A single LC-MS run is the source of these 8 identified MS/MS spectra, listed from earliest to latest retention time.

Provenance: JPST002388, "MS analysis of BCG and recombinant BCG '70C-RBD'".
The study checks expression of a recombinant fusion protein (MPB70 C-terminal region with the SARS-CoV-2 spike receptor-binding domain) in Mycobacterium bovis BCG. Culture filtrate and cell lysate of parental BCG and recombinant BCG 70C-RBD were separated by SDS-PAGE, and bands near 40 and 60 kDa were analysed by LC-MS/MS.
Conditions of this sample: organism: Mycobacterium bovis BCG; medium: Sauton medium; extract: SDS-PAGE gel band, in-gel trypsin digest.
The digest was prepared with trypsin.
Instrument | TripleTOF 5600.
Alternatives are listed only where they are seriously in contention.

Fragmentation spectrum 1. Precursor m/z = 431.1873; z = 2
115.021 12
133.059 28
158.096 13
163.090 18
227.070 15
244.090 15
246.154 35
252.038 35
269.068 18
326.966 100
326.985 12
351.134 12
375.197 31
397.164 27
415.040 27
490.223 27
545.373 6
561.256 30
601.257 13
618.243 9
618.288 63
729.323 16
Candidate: DQGADEAR - 99%
Ion assignments: 227.070 [b2-NH3] | 244.090 [b2] | 246.154 [y2] | 375.197 [y3] | 490.223 [y4] | 561.256 [y5] | 601.257 [y6-NH3] | 618.288 [y6] | 729.323 [y7-NH3]

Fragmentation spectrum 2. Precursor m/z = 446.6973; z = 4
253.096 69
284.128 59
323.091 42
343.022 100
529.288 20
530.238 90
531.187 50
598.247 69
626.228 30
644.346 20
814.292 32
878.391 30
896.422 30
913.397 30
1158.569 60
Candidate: GGHDC(+57.02)VVYDHDPDAVK - 90%
Ion assignments: 529.288 [y5] | 530.238 [y9^2] | 531.187 [YDHD internal] | 626.228 [b6] | 878.391 [y8-H2O] | 896.422 [y8]

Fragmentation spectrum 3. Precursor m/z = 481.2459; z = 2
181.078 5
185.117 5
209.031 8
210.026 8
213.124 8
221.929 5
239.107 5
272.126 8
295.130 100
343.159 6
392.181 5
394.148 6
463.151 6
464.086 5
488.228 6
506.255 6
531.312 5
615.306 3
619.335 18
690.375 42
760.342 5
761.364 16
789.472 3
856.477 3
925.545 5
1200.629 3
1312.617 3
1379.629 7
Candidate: DGVAIETEK - 90%
Ion assignments: 272.126 [b3] | 343.159 [b4] | 506.255 [y4] | 619.335 [y5] | 690.375 [y6]

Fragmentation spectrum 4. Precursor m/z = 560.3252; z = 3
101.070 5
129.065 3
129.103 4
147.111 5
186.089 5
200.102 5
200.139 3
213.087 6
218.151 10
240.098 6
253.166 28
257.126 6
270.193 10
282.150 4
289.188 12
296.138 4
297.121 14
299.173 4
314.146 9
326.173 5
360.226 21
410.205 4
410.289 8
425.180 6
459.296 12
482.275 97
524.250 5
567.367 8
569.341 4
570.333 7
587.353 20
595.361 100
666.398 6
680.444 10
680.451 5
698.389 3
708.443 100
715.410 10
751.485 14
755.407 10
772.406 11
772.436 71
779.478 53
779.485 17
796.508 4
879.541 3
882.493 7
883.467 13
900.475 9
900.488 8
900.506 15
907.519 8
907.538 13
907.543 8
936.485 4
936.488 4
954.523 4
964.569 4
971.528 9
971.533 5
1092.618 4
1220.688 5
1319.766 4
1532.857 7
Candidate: LRPDILAQGQQVAAAK - 99%
Ion assignments: 101.070 [immonium Q] | 129.103 [y1-H2O] | 147.111 [y1] | 186.089 [QG internal] | 200.102 [AQ internal] | 200.139 [y2-H2O] | 213.087 [PD internal] | 218.151 [y2] | 253.166 [b2-NH3] | 257.126 [QQ internal] | 270.193 [b2] | 289.188 [y3] | 299.173 [QVA internal] | 314.146 [QGQ internal] | 326.173 [PDI internal] | 360.226 [y4] | 459.296 [y5] | 482.275 [b4] | 567.367 [a5] | 570.333 [y6-NH3] | 587.353 [y6] | 595.361 [b5] | 680.444 [a6] | 698.389 [y7-NH3] | 708.443 [b6] | 715.410 [y7] | 751.485 [a7] | 755.407 [y8-NH3] | 772.436 [y8] | 779.478 [b7] | 879.541 [a8] | 883.467 [y9-NH3] | 900.488 [y9] | 907.538 [b8] | 964.569 [b9] | 971.528 [y10] | 1092.618 [b10] | 1220.688 [b11] | 1319.766 [b12] | 1532.857 [b15]

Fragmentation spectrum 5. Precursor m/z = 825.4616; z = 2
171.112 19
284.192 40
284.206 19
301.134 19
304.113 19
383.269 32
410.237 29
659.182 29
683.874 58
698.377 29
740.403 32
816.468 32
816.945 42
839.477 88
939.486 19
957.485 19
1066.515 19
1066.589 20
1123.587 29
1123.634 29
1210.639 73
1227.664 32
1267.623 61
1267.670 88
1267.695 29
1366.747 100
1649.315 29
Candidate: VAIVGSGNISTDLLYK - 99%
Ion assignments: 171.112 [b2] | 284.192 [b3] | 304.113 [STD internal] | 383.269 [b4] | 683.874 [y13^2] | 698.377 [b8] | 740.403 [y14^2] | 816.468 [precursor-H2O^2] | 816.945 [precursor-NH3^2] | 1066.589 [y9] | 1123.587 [y10] | 1210.639 [y11] | 1227.664 [b13] | 1267.670 [y12] | 1366.747 [y13]

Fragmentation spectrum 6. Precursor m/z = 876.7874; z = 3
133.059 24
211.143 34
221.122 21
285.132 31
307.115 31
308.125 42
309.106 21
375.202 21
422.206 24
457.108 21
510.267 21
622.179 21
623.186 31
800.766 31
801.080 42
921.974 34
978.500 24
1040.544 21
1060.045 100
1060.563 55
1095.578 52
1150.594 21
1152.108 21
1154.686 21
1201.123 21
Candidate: GGNPLAYLDSGATSQRPLQVLDAER - 90%
Ion assignments: 375.202 [y3] | 422.206 [b5-NH3] | 510.267 [b6] | 921.974 [y17^2] | 978.500 [y18^2] | 1060.045 [y19^2] | 1095.578 [y20^2] | 1152.108 [y21^2]

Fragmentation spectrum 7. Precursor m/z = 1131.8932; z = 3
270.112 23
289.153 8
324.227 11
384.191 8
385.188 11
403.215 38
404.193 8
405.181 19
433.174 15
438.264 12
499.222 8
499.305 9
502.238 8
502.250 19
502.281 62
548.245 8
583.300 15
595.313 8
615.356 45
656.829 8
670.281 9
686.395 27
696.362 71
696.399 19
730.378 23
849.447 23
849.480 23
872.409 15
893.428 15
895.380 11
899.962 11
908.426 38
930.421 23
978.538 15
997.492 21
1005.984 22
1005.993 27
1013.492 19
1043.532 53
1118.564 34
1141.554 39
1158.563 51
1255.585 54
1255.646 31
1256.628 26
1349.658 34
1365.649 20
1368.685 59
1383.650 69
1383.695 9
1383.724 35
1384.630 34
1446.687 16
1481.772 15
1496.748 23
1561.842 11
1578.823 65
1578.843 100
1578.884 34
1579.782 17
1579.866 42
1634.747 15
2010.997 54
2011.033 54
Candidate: TPANQAISM(+15.99)IDGPAPDGYPIINYEYAIVNNR - 98%
Ion assignments: 324.227 [PII internal] | 384.191 [b4] | 433.174 [M(+15.99)IDG internal] | 502.281 [y4] | 615.356 [y5] | 686.395 [y6] | 696.362 [b7] | 730.378 [PIINYE internal] | 849.447 [y7] | 899.962 [y15^2] | 930.421 [b9] | 997.492 [y17-NH3^2] | 1005.993 [y17^2] | 1043.532 [b10] | 1118.564 [y20^2] | 1141.554 [y9] | 1158.563 [b11] | 1255.585 [y10] | 1349.658 [y24^2] | 1365.649 [b14-H2O] | 1368.685 [y11] | 1383.650 [b14] | 1481.772 [y12] | 1496.748 [y27-H2O^2] | 1578.823 [y13] | 1634.747 [b17-H2O] | 2010.997 [y17]

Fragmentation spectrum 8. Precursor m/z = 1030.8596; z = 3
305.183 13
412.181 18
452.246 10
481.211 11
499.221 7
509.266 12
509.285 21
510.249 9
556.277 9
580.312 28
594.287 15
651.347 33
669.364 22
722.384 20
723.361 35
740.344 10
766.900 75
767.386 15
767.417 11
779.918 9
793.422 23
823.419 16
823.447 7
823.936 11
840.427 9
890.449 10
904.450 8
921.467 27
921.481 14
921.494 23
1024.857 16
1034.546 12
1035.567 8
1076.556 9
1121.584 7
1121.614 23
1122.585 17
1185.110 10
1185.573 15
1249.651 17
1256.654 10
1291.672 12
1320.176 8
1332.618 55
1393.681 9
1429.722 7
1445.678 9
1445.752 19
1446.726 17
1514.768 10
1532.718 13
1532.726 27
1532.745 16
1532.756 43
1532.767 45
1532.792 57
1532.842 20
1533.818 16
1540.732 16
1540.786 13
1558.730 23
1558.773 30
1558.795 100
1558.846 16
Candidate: GLGEAQLGNSSGNFLLPDAQSIQAAAAGFASK - 99%
Ion assignments: 305.183 [y3] | 412.181 [PDAQ internal] | 452.246 [y4] | 509.266 [y5] | 556.277 [b6] | 580.312 [y6] | 651.347 [y7] | 669.364 [b7] | 722.384 [y8] | 766.900 [y16^2] | 793.422 [y9] | 823.419 [y17^2] | 840.427 [b9] | 904.450 [y10-NH3] | 921.481 [y10] | 1024.857 [precursor-H2O^3] | 1034.546 [y11] | 1121.584 [y12] | 1185.573 [b13] | 1249.651 [y13] | 1332.618 [b14] | 1445.678 [b15] | 1514.768 [y16-H2O] | 1532.767 [y16] | 1540.786 [b16-H2O] | 1558.795 [b16]